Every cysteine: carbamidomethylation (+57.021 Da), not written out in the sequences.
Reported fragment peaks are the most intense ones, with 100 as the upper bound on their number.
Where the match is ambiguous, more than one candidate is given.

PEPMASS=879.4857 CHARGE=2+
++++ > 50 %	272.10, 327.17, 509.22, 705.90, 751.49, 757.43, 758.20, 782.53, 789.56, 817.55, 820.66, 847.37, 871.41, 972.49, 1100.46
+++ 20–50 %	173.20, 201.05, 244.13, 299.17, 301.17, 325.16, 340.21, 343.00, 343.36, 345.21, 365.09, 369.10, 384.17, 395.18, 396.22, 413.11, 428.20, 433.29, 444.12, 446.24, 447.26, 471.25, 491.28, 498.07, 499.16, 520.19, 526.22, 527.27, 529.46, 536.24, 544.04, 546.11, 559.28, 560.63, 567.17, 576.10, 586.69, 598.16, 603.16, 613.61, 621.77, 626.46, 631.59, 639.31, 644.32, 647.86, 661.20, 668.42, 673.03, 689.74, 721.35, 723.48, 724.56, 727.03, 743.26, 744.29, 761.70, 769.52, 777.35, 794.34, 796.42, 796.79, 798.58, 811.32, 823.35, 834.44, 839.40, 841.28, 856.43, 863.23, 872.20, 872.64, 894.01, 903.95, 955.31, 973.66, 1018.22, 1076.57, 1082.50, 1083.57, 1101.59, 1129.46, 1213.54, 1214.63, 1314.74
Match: SIAATTIQTNPTITTPK
Confidence: high, 99%
Modifications: none | Elemental formula: C76H132N20O27 | Calculated monoisotopic mass: 1756.9571 Da | Bonds covered: 11 of 16 | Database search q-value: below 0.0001 | From protein: FHA domain containing protein (Tery_3335, Q10Z86) | Position in protein: 85-101 | Order not fixed by the main ion series: S1-I2, A4-T5, P11-T12, T15-K17
Fragment assignments: 757.43 y7, 272.10 b3, 871.41 y8, 972.49 y9, 1100.46 y10, 446.24 y4, 173.20 a2, 244.13 y2 or a3, 201.05 b2, 527.27 b6-H2O, 1213.54 y11, 345.21 y3, 444.12 b5, 1214.63 y11 iso1, 325.16 b4-H2O, 428.20 y4-H2O, 1314.74 y12, 973.66 y9 iso1, 559.28 y5

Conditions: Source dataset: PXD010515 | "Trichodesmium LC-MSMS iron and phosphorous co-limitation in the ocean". Origin (species): Trichodesmium erythraeum IMS101. Conditions of this sample: strain: IMS101. Digested with trypsin. Measured on Orbitrap Fusion. Fragment m/z values are accurate only to about 0.5.